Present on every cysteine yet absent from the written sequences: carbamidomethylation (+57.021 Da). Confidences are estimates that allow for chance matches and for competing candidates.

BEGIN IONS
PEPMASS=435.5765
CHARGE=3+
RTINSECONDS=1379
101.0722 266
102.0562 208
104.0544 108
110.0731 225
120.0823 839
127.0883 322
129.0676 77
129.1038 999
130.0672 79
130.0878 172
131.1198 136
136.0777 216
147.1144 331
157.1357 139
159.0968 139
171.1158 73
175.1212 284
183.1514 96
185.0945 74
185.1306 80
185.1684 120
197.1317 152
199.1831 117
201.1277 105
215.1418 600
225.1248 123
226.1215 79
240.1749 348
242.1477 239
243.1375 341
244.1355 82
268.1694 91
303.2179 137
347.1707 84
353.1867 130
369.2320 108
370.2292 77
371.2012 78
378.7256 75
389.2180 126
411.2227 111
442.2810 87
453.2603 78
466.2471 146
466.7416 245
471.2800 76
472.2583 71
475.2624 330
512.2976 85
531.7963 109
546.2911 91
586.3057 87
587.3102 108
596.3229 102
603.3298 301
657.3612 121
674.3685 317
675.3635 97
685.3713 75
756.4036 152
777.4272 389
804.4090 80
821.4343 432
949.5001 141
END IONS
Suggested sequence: IEIQFAQGDRK (confidence 99%)
Modifications: none
Calculated monoisotopic mass: 1303.6884 Da
Mass error: +14.7 ppm
Explained intensity: 53%
Bonds covered: 8 of 10
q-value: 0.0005
Cleavage: one end was not made by the enzyme
Order taken from the database: Q7-D9
Peak assignments: y1 at 147.1144 | y2 at 303.2179 | y5 at 603.3298 | y6 at 674.3685 | y7 at 821.4343 | y7^2+ at 411.2227 | y8 at 949.5001 | y9^2+ at 531.7963 | y10^2+ at 596.3229 | b2 at 243.1375 | y1-18 at 129.1038 | y1-17 at 130.0878 | y5-17 at 586.3057 | y7-17 at 804.4090 | y8-18^2+ at 466.2471 | y8-17^2+ at 466.7416 | y10-18^2+ at 587.3102 | b2-18 at 225.1248 | b6-17 at 685.3713 | a2 at 215.1418 | imm Q at 101.0722 | imm E at 102.0562 | imm F at 120.0823

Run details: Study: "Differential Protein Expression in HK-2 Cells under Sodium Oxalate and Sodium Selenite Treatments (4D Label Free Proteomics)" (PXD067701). The sample was obtained from Homo sapiens. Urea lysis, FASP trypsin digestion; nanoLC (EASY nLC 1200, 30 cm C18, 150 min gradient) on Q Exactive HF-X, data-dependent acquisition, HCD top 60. Conditions of this sample: strain: HK-2; material: cells. The proteins had been digested by trypsin. Fragmentation = HCD.